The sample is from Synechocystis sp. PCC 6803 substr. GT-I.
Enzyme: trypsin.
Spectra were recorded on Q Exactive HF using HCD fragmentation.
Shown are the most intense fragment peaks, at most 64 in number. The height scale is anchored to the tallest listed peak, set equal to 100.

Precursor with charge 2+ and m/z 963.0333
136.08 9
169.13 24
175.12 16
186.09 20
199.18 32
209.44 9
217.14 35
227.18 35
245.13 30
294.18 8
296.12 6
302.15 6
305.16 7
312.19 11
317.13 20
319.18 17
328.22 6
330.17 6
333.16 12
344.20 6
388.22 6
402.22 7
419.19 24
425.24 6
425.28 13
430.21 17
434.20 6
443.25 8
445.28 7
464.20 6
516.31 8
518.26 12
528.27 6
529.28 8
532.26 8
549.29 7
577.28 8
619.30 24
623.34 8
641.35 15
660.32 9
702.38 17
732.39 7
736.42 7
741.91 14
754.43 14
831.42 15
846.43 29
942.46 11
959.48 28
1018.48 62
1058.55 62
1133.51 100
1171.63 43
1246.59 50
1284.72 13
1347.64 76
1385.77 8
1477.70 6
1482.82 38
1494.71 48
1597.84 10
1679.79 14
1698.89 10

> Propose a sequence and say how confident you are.
ILTDPTLIVQEGEAAQVK, 0.99

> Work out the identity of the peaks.
445.28 y4, 516.31 y5, 702.38 y7, 831.42 y8, 959.48 y9, 1058.55 y10, 1171.63 y11, 1284.72 y12, 1385.77 y13, 1482.82 y14, 741.91 y14²⁺, 1597.84 y15, 1698.89 y16, 227.18 b2, 328.22 b3, 443.25 b4, 641.35 b6, 754.43 b7, 942.46 y9-NH3, 425.24 b4-H2O, 623.34 b6-H2O, 736.42 b7-H2O, 199.18 a2, 294.18 int(PTL-H2O), 312.19 int(PTL), 330.17 int(LTD), 425.28 int(PTLI)
Further peaks fit a co-eluting peptide: LMGQFTIDGDNLTVDER, charge 2, m/z 962.46; its peaks: 175.12 y1, 245.13 b2, 302.15 b3, 419.19 y3, 430.21 b4, 518.26 y4, 577.28 b5, 619.30 y5, 732.39 y6, 846.43 y7, 1018.48 y9, 1133.51 y10, 1246.59 y11, 1347.64 y12, 1494.71 y13, 1679.79 y15